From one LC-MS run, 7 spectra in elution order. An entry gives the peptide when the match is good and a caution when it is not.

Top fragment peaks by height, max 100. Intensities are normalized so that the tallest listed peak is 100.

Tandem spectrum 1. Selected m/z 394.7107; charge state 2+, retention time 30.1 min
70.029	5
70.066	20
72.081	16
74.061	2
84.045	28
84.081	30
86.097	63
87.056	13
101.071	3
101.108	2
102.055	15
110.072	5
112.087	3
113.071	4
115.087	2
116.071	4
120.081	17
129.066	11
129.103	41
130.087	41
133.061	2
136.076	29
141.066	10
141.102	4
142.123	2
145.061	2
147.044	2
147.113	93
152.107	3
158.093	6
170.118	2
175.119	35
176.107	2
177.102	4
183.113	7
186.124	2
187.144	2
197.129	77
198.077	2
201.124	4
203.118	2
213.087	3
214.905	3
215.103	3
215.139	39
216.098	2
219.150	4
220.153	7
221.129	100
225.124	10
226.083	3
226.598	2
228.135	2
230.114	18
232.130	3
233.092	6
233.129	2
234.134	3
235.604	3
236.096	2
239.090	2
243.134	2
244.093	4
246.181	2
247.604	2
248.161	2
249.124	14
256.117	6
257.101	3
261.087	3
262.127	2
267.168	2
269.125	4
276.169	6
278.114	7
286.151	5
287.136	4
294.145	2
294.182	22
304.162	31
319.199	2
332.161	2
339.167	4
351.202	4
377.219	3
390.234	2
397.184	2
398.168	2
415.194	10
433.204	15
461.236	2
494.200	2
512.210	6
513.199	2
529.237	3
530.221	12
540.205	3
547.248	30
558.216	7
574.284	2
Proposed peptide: EVVENAK
ID confidence: likely
Precursor neutral mass: 787.407 Da
Ion assignments:
| m/z | ion |
|---|---|
| 147.113 | y(1) |
| 461.236 | y(4) |
| 129.103 | y(1)-H2O |
| 130.087 | y(1)-NH3 |
| 102.055 | a(1) |
| 201.124 | a(2) |
| 72.081 | Imm-V |
| 84.045 | Imm-E-H2O |
| 84.081 | Imm-K-NH3 |
| 87.056 | Imm-N |
| 101.108 | Imm-K |

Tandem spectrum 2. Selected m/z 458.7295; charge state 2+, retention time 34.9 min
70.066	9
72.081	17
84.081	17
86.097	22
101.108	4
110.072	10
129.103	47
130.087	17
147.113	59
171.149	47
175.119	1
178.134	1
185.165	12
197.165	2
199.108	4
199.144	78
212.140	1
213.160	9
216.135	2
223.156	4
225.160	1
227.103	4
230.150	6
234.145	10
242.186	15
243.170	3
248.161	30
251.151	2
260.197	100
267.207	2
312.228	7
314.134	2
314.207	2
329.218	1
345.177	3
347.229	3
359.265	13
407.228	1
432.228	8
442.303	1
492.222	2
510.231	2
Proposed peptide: HIDGSPYK
ID confidence: probable
Modifications: none; Calculated monoisotopic mass: 915.4450 Da; Precursor neutral mass: 915.444 Da
Ion assignments:
| m/z | ion |
|---|---|
| 147.113 | y(1) |
| 407.228 | y(3) |
| 251.151 | b(2) |
| 510.231 | b(5) |
| 129.103 | y(1)-H2O |
| 130.087 | y(1)-NH3 |
| 492.222 | b(5)-H2O |
| 223.156 | a(2) |
| 70.066 | Imm-P |
| 84.081 | Imm-K-NH3 |
| 86.097 | Imm-L/I |
| 101.108 | Imm-K |
| 110.072 | Imm-H |

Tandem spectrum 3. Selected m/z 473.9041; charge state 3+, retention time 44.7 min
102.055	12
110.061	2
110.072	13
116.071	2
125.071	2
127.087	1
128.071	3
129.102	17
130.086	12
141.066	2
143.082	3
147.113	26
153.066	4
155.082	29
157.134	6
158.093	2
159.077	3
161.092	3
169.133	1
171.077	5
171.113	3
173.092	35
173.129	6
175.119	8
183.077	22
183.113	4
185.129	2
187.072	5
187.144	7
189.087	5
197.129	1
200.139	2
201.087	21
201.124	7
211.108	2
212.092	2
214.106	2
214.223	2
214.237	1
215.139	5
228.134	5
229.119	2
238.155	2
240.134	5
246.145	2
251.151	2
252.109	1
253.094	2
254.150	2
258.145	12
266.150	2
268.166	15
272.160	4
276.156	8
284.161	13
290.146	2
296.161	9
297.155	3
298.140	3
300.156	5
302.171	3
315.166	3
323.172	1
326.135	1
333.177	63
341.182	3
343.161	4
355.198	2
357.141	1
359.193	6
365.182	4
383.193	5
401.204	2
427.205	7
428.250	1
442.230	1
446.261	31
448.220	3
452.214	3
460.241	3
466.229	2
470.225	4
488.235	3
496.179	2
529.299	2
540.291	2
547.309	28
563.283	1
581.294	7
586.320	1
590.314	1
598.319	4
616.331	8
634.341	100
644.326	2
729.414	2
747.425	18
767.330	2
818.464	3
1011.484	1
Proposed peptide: ASLHNEDLIHDR
ID confidence: probable
Modifications: none; Calculated monoisotopic mass: 1418.6902 Da; Precursor neutral mass: 1418.690 Da
Ion assignments:
| m/z | ion |
|---|---|
| 175.119 | y(1) |
| 290.146 | y(2) |
| 427.205 | y(3) |
| 214.106 | y(3)(2+) |
| 540.291 | y(4) |
| 1011.484 | y(8) |
| 159.077 | b(2) |
| 272.160 | b(3) |
| 767.330 | b(7) |
| 158.093 | y(1)-NH3 |
| 141.066 | b(2)-H2O |
| 254.150 | b(3)-H2O |
| 102.055 | Imm-E |
| 110.072 | Imm-H |
Probably co-isolated: EAISTIGEK [z=2] - y(1) 147.113, b(2) 201.087, y(2) 276.156, y(3) 333.177, b(4) 401.204, y(4) 446.261, y(5) 547.309, y(6) 634.341, y(7) 747.425, y(8) 818.464

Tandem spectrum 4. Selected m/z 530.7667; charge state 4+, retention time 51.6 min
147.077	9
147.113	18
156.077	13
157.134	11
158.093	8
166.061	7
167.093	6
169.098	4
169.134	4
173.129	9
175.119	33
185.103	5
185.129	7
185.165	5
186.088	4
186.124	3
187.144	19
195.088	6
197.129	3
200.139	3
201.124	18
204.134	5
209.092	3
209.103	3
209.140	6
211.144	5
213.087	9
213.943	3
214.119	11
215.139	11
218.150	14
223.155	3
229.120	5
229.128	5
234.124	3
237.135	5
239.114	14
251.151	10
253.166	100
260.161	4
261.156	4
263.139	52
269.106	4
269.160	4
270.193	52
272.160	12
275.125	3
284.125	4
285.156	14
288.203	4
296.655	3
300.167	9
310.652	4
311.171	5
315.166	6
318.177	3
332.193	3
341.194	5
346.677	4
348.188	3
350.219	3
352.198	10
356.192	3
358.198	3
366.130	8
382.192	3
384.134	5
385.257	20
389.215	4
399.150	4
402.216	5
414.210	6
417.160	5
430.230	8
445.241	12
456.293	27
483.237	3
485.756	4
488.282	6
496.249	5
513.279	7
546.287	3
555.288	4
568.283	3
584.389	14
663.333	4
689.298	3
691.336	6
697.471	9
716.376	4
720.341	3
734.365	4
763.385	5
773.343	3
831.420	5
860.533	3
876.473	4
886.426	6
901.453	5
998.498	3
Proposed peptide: THLMHAIGHHVLDNNPDAK
ID confidence: probable
Modifications: none; Calculated monoisotopic mass: 2119.0381 Da; Precursor neutral mass: 2119.038 Da
Ion assignments:
| m/z | ion |
|---|---|
| 147.113 | y(1) |
| 218.150 | y(2) |
| 167.093 | y(3)(2+) |
| 430.230 | y(4) |
| 773.343 | y(7) |
| 886.426 | y(8) |
| 239.114 | b(2) |
| 352.198 | b(3) |
| 483.237 | b(4) |
| 310.652 | b(5)(2+) |
| 691.336 | b(6) |
| 998.498 | b(9) |
| 568.283 | b(10)(2+) |
| 200.139 | y(2)-H2O |
| 201.124 | y(2)-NH3 |
| 315.166 | y(3)-H2O |

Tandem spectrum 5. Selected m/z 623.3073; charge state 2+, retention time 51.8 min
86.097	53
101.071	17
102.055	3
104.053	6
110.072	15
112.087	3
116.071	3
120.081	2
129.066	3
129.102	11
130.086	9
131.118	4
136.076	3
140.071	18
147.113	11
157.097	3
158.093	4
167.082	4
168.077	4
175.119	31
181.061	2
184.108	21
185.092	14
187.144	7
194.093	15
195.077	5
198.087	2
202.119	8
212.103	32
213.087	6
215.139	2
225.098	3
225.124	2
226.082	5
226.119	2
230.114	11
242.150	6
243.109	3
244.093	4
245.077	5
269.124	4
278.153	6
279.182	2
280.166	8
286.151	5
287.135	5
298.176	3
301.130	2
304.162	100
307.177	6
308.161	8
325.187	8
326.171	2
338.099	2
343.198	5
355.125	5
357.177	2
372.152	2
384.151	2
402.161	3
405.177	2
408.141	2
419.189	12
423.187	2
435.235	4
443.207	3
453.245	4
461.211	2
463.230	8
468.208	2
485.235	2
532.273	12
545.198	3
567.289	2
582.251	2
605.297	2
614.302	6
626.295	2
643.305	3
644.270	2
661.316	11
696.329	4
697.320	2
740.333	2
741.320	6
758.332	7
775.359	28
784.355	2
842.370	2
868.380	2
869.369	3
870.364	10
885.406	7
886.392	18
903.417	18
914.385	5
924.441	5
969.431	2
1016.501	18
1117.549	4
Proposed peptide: QTIQNELDER
ID confidence: confident
Modifications: none; Calculated monoisotopic mass: 1244.5997 Da; Precursor neutral mass: 1244.600 Da
Ion assignments:
| m/z | ion |
|---|---|
| 175.119 | y(1) |
| 304.162 | y(2) |
| 419.189 | y(3) |
| 532.273 | y(4) |
| 661.316 | y(5) |
| 775.359 | y(6) |
| 903.417 | y(7) |
| 1016.501 | y(8) |
| 1117.549 | y(9) |
| 230.114 | b(2) |
| 343.198 | b(3) |
| 158.093 | y(1)-NH3 |
| 286.151 | y(2)-H2O |
| 287.135 | y(2)-NH3 |
| 402.161 | y(3)-NH3 |
| 643.305 | y(5)-H2O |
| 758.332 | y(6)-NH3 |
| 885.406 | y(7)-H2O |
| 886.392 | y(7)-NH3 |
| 443.207 | y(7)-H2O(2+) |
| 212.103 | b(2)-H2O |
| 213.087 | b(2)-NH3 |
| 325.187 | b(3)-H2O |
| 326.171 | b(3)-NH3 |
| 453.245 | b(4)-H2O |
| 567.289 | b(5)-H2O |
| 696.329 | b(6)-H2O |
| 697.320 | b(6)-NH3 |
| 924.441 | b(8)-H2O |
| 101.071 | a(1) |
| 202.119 | a(2) |
| 614.302 | parent-H2O(2+) |
| 187.144 | int. TI-CO |
| 215.139 | int. TI |
| 226.082 | int. NE-H2O |
| 242.150 | int. IQ |
| 243.109 | int. QN |
| 244.093 | int. NE |
| 245.077 | int. DE |
| 357.177 | int. NEL |
| 372.152 | int. QNE |
| 485.235 | int. IQNE |
| 86.097 | Imm-L/I |
| 102.055 | Imm-E |
| 112.087 | Imm-R-NH3 |

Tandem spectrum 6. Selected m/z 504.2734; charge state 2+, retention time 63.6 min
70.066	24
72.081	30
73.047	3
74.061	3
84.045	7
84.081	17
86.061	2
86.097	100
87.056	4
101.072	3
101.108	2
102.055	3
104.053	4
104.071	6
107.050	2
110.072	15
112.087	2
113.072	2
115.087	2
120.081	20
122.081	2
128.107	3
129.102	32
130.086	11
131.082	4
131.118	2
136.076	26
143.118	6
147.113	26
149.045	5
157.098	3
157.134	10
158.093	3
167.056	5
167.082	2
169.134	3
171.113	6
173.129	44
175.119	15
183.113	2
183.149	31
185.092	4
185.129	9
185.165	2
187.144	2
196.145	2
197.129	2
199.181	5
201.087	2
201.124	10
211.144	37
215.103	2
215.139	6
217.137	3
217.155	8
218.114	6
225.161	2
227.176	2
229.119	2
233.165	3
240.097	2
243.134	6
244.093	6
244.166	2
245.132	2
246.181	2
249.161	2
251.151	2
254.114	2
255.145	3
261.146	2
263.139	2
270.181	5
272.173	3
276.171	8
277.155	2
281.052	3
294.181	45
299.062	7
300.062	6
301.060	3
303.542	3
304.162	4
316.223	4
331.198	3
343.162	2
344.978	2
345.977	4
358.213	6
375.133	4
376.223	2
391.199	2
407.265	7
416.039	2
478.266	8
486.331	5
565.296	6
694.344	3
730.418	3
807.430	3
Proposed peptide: SIIESPSFK
ID confidence: confident
Modifications: none; Calculated monoisotopic mass: 1006.5335 Da; Precursor neutral mass: 1006.532 Da
Ion assignments:
| m/z | ion |
|---|---|
| 147.113 | y(1) |
| 294.181 | y(2) |
| 478.266 | y(4) |
| 565.296 | y(5) |
| 694.344 | y(6) |
| 807.430 | y(7) |
| 201.124 | b(2) |
| 129.102 | y(1)-H2O |
| 130.086 | y(1)-NH3 |
| 276.171 | y(2)-H2O |
| 277.155 | y(2)-NH3 |
| 183.113 | b(2)-H2O |
| 173.129 | a(2) |
| 70.066 | Imm-P |
| 84.045 | Imm-E-H2O |
| 84.081 | Imm-K-NH3 |
| 86.097 | Imm-L/I |
| 101.108 | Imm-K |
| 102.055 | Imm-E |
| 120.081 | Imm-F |

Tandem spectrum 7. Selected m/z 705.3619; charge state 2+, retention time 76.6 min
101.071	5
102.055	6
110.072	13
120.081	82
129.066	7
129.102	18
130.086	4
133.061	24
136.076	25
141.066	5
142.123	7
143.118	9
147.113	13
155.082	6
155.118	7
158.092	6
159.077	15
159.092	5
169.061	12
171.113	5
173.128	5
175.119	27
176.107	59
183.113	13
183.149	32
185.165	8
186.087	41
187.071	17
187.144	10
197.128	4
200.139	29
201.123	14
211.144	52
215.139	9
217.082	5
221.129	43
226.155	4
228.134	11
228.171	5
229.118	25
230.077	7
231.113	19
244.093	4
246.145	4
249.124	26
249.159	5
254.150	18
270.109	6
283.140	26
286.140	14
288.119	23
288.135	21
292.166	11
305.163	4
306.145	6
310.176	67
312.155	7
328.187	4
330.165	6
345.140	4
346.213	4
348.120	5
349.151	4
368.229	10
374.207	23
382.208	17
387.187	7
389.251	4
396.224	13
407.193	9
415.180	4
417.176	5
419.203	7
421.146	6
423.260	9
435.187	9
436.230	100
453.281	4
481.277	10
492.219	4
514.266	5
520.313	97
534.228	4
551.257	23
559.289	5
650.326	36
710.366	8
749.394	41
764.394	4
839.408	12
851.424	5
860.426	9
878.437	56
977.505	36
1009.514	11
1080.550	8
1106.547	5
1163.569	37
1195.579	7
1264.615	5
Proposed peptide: ITDAGIEQMYIR
ID confidence: probable
Modifications: none; Calculated monoisotopic mass: 1408.7021 Da; Precursor neutral mass: 1408.709 Da
Ion assignments:
| m/z | ion |
|---|---|
| 175.119 | y(1) |
| 710.366 | y(5) |
| 839.408 | y(6) |
| 1009.514 | y(8) |
| 1080.550 | y(9) |
| 1195.579 | y(10) |
| 215.139 | b(2) |
| 330.165 | b(3) |
| 158.092 | y(1)-NH3 |
| 197.128 | b(2)-H2O |
| 312.155 | b(3)-H2O |
| 187.144 | a(2) |
| 101.071 | Imm-Q |
| 102.055 | Imm-E |
| 136.076 | Imm-Y |
Probably co-isolated: FTGEVEVVDGGFR [z=2] - b(2) 249.124, b(3) 306.145, b(4) 435.187, y(4) 436.230, y(5) 551.257, y(6) 650.326, y(7) 749.394, y(8) 878.437, y(9) 977.505, y(10) 1106.547, y(11) 1163.569, y(12) 1264.615

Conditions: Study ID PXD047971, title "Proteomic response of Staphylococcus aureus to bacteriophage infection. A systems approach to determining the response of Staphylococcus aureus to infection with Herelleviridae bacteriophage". Species: Staphylococcus aureus. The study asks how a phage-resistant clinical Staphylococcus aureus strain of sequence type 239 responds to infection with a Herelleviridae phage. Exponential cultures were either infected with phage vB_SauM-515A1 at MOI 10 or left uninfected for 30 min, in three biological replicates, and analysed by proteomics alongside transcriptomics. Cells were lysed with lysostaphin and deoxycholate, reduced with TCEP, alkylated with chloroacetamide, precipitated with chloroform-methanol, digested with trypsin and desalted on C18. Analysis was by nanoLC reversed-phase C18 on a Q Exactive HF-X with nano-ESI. Sample conditions: strain: SA191REV (sequence type 239); material: cells; medium: LB. The protease here was trypsin.